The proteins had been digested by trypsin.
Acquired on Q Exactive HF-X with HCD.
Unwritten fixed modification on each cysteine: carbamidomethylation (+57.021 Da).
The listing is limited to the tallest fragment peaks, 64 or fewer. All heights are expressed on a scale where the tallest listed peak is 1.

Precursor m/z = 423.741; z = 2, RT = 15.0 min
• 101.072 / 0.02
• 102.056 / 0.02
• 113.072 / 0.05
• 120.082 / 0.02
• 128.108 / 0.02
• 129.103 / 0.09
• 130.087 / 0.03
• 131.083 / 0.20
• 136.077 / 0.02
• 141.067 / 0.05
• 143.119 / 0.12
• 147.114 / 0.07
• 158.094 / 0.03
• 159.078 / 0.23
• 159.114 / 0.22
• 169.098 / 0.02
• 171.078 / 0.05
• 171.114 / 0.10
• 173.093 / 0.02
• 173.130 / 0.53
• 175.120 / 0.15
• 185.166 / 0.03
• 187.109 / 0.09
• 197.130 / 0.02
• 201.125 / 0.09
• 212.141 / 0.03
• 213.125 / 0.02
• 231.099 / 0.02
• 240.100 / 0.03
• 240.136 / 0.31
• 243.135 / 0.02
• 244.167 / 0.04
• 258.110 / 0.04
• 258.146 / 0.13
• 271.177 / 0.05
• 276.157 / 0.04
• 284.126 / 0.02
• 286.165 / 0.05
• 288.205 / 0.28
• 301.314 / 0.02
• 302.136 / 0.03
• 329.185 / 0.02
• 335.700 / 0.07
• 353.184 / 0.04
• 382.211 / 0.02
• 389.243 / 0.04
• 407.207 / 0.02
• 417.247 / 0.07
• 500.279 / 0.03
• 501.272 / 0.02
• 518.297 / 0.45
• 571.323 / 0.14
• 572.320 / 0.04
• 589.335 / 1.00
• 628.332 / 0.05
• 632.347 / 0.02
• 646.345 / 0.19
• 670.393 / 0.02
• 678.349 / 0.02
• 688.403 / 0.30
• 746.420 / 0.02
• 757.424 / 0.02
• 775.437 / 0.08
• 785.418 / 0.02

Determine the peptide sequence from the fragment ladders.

In neutral form, the 2+ precursor at m/z 423.741 has a mass of 845.467 Da.

Start at 19.018 (water plus a proton) and follow the y series from the C-terminus:
y1 175.120: +156.102 = R
y2 288.205: +113.085 = L/I
y3 417.247: +129.042 = E
y4 518.297: +101.050 = T
y5 589.335: +71.038 = A
y6 688.403: +99.068 = V
y7 775.437: +87.034 = S
Intact peptide (MH+) less the final y ion: 71.04 = A

b ladder, starting at 1.007 for a proton, read from the N-terminus:
b2 159.078: +158.071 = possibly A + S, or G + T (order not shown)
b3 258.146: +99.068 = V
b4 329.185: +71.039 = A

So the match is ASVATELR, and its mass works out to 845.461 Da. Note that the steps do not separate L from I.

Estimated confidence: high
Ion assignments:
* 589.335 = y5
* 518.297 = y4
* 240.136 = b3-H2O
* 688.403 = y6
* 288.205 = y2
* 159.078 = b2
* 159.114 = internal SV-CO
* 131.083 = a2
* 175.120 = y1
* 571.323 = y5-H2O
* 258.146 = b3
* 143.119 = internal VA-CO
* 171.114 = internal VA
* 187.109 = internal SV
* 775.437 = y7
* 335.700 = y6-H2O^2+
* 417.247 = y3
* 141.067 = b2-H2O
* 271.177 = y2-NH3
* 286.165 = y5-H2O^2+
* 158.094 = y1-NH3
* 302.136 = internal ATE
* 757.424 = y7-H2O
* 243.135 = internal EL
* 169.098 = internal SV-H2O
* 670.393 = y6-H2O
* 173.093 = internal AT
* 102.056 = immonium E
* 501.272 = y4-NH3
* 231.099 = internal TE
* 284.126 = internal ATE-H2O
* 329.185 = b4